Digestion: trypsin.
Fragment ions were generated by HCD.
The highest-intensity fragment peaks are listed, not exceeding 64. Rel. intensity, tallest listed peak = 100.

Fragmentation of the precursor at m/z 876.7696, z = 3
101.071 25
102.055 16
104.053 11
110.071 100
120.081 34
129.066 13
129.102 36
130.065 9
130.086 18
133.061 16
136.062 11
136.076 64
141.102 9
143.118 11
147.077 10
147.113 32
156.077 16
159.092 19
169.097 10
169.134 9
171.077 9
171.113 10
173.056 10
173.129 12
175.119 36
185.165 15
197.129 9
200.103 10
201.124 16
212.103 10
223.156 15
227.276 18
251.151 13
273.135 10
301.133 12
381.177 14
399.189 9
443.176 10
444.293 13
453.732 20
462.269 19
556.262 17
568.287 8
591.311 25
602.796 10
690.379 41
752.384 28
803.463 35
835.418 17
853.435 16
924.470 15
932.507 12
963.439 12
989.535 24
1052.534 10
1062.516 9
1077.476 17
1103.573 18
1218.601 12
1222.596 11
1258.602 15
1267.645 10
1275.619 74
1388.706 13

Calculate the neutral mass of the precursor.
Subtract 1.00728 from the m/z and multiply the result by 3: 2627.287 Da.

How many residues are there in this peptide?
25 amino acid residues.

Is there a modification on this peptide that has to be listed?
None.

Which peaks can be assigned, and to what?
101.071 Imm-Q, 102.055 Imm-E, 175.119 y1, 443.176 int(PEDT), 462.269 y4, 556.262 b5, 591.311 y5, 690.379 y6, 752.384 b7, 803.463 y7, 835.418 b8-H2O, 853.435 b8, 924.470 b9, 932.507 y8, 989.535 y9, 1052.534 b10, 1103.573 y10, 1218.601 y11, 1222.596 b12-H2O, 1258.602 y12-NH3, 1275.619 y12, 1388.706 y13

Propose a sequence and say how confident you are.
LPEDTPVTAQTSIGDNGEIVESTVR [confident]